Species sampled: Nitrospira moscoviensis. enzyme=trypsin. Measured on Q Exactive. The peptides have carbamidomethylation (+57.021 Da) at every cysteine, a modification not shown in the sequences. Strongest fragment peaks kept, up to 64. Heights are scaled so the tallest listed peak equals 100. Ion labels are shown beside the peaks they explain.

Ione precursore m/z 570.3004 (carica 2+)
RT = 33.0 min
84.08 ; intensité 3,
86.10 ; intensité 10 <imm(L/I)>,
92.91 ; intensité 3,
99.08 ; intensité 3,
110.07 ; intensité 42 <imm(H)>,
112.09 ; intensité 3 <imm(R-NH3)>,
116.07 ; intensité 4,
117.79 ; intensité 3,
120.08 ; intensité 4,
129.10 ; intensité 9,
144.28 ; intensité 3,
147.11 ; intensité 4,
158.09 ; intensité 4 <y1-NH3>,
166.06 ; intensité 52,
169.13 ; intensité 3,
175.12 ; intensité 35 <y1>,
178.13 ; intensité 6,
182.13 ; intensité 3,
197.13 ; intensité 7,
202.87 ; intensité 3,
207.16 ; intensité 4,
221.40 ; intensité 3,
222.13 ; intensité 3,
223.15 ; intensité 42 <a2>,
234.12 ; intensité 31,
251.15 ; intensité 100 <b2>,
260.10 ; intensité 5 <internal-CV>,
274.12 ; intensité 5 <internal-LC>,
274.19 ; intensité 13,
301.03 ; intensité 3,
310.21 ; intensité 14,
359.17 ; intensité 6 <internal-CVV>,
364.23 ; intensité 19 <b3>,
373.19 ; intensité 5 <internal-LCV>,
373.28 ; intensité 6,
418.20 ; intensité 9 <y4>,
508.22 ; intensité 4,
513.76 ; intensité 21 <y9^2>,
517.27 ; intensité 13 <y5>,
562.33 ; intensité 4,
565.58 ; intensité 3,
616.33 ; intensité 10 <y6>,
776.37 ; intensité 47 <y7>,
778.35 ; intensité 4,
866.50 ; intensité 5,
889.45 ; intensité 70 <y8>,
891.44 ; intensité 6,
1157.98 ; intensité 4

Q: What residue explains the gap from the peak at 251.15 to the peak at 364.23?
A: Gap: 113.08 | Match: leucine or isoleucine (L/I) | Residue mass: 113.08

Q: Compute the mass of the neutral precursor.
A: 1138.586 Da, where the mass equals 2 times (m/z − 1.00728).

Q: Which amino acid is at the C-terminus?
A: Arginine, R.

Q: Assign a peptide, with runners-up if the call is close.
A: IHLCVVGADR [secure, 99%]

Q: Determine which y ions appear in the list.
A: y1, y4, y5, y6, y7, y8 and y9.

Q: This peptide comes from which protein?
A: Methylthioribose-1-phosphate isomerase (mtnA, A0A0K2GCA0), residues 228 to 237.

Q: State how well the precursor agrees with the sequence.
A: The theoretical value, m/z 570.3031, yields a relative error of -4.8 ppm.

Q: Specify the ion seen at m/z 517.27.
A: The peak at m/z 517.27 is the ion y5, which here means the last 5 residues (VGADR), charge 1+.